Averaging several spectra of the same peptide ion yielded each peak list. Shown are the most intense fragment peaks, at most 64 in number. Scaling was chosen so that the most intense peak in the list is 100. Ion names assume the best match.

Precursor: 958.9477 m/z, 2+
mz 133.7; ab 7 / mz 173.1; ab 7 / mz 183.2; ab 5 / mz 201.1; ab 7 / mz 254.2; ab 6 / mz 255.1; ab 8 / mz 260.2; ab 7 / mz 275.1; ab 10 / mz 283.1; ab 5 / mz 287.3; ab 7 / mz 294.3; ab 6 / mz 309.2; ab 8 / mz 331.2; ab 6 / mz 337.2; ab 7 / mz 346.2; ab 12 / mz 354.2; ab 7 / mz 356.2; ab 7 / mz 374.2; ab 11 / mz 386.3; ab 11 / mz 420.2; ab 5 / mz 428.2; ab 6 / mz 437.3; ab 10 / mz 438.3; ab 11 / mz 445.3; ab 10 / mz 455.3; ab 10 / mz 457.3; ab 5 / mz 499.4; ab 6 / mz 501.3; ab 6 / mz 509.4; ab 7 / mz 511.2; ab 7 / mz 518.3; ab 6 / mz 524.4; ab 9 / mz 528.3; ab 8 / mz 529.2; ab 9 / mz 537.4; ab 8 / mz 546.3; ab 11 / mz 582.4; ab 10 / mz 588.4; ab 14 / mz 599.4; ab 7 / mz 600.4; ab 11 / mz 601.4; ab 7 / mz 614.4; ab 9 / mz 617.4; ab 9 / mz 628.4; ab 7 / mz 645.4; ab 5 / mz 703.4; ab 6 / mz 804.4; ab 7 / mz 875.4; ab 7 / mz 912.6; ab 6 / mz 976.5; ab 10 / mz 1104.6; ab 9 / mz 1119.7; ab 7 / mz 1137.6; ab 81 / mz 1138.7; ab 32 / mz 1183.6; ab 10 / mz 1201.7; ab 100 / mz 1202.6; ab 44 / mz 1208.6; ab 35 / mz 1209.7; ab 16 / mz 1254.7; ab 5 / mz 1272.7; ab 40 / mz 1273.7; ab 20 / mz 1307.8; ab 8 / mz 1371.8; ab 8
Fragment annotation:
294.3 → y2 +FK
588.4 → y4 +M[Oxidation]F
703.4 → y5 +D
804.4 → y6 +T
875.4 → y7 +A
976.5 → y8 +T
524.4 → y9^2 +A
1104.6 → y10 +G
1201.7 → y11 +P
1272.7 → y12 +A
1371.8 → y13 +V
201.1 → b2 +VT
386.3 → b4 +AN
546.3 → b5 +C[Carbamidomethyl]
645.4 → b6 +V
1183.6 → y11-H2O
1254.7 → y12-H2O
183.2 → b2-H2O
254.2 → b3-H2O
528.3 → b5-H2O
529.2 → b5-NH3
628.4 → b6-NH3
173.1 → a2
518.3 → a5
617.4 → a6
1202.6 → y11 M+1
1273.7 → y12 M+1
Candidates:
#1 VTANC[Carbamidomethyl]VAPGATATDM[Oxidation]FFK (0.99)
Chemical formula: C83H129N21O27S2; Calculated mass: 1915.8808 Da; Matched intensity: 48%; Order not fixed by the main ion series: V1-T2, A3-N4, M15-F16, F17-K18

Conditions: The sample material stems from Zea mays. Note that fragmentation was by HCD. Fragment m/z values are accurate only to about 0.5.